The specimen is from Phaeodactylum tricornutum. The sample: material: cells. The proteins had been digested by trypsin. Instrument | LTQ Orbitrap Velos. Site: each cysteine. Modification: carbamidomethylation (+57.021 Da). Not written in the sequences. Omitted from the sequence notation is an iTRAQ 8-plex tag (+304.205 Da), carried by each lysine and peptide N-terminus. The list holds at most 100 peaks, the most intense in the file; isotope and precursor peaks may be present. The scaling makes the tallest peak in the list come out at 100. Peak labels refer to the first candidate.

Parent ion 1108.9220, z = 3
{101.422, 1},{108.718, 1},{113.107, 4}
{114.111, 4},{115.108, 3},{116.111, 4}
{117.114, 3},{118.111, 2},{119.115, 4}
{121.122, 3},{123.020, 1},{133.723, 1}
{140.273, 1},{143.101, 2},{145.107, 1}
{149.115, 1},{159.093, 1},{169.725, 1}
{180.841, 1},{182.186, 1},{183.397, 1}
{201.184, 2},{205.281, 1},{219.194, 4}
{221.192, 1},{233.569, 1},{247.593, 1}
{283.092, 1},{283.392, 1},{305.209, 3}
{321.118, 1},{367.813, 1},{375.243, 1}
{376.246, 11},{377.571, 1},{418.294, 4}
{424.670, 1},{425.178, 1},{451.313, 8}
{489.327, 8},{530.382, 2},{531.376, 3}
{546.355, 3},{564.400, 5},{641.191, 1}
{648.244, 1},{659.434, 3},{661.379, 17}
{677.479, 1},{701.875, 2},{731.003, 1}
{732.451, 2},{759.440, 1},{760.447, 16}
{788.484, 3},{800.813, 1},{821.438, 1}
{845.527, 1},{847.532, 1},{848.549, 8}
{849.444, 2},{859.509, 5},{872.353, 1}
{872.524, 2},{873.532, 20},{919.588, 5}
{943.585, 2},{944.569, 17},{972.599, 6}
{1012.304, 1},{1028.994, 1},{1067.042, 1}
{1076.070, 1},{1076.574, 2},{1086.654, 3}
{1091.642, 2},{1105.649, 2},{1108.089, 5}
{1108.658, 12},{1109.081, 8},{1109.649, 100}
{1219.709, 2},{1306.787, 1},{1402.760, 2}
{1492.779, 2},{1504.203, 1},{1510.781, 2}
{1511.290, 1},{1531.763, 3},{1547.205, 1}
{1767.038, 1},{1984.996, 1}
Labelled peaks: y1 +K (451.31); y2 +I (564.40); y3 +L (677.48); y5 +GN (848.55); y6 +A (919.59); y7 +W (1105.65); y8 +N (1219.71); y11 +DSA (1492.78); b1 +L (418.29); b2 +L (531.38); b3 +Q (659.43); b4 +E (788.48); b5 +A (859.51); b6 +L (972.60); b7 +N (1086.65); b10 +SND (1402.76); b11 +E (1531.76); imm(W) (159.09); cleaved tag (305.21); reporter ion (113.11); reporter ion (114.11); reporter ion (115.11); reporter ion (116.11); reporter ion (117.11); reporter ion (118.11); reporter ion (119.12); reporter ion (121.12)
Peptide call: LLQEALNSNDETTVDSANWAGNLIK (prob. 99%)
Chemical formula: C130[13C]14H234N38[15N]2O49
Calculated monoisotopic mass: 3323.7459 Da
Precursor error: -0.5 ppm
Matched intensity: 25%
Bonds covered: 17 of 24
Protein: Importin subunit beta-1/Transportin-1-like TPR repeats domain-containing protein (PTTT1_LOCUS23740, A0A8J9SWF3)
Protein positions: 198-222
Stretches of unproven order: S8-D10, T12-V14, D15-A17, G21-N22